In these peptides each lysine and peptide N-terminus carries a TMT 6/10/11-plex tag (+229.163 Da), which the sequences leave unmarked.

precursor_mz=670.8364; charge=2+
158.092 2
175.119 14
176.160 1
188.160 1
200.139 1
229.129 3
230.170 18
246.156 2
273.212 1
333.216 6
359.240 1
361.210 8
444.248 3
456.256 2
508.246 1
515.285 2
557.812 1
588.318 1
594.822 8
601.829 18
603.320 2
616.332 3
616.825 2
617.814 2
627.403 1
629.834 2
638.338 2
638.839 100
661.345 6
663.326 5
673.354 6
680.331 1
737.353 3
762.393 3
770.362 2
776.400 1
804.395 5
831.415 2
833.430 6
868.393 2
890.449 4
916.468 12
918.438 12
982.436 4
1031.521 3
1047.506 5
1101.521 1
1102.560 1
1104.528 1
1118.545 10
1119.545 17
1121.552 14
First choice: MM[+15.9949]ATGMNIAR
Confidence: 98%
Modifications: oxidation on M2; Formula: C51[13C]4H98N15[15N]O16S3; Calculated monoisotopic mass: 1339.6613 Da; Precursor error: -2.3 ppm; Intensity explained: 69%; Bonds covered: 9 of 9; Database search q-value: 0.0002; Source protein: Pyruvate kinase (Pyk, O62619); Precursor neutral mass: 1339.658 Da; Stretches of unproven order: none
Marked peaks:
638.839  p-CH4SO++
230.170  tag ion
175.119  y1
918.438  b7-CH4SO
916.468  y9-CH4SO
361.210  b1
673.354  b5-CH4SO
833.430  y8
661.345  y6
333.216  a1
804.395  b6-CH4SO
982.436  b7
762.393  y7
229.129  y2-NH3
1031.521  b8-CH4SO
737.353  b5
616.332  b4-CH4SO
444.248  b2-CH4SO
158.092  y1-NH3
515.285  b3-CH4SO
868.393  b6
456.256  y4-NH3
246.156  y2
1102.560  b9-CH4SO
359.240  y3
680.331  b4
508.246  b2

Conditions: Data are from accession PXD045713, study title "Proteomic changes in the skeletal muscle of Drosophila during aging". Organism: Drosophila melanogaster. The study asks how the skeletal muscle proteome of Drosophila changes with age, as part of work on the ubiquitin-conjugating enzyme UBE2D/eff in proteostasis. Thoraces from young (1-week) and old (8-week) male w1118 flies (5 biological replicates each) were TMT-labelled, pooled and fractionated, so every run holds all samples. Digest: trypsin. The mass spectrometer used was Orbitrap Fusion, with HCD as the fragmentation method.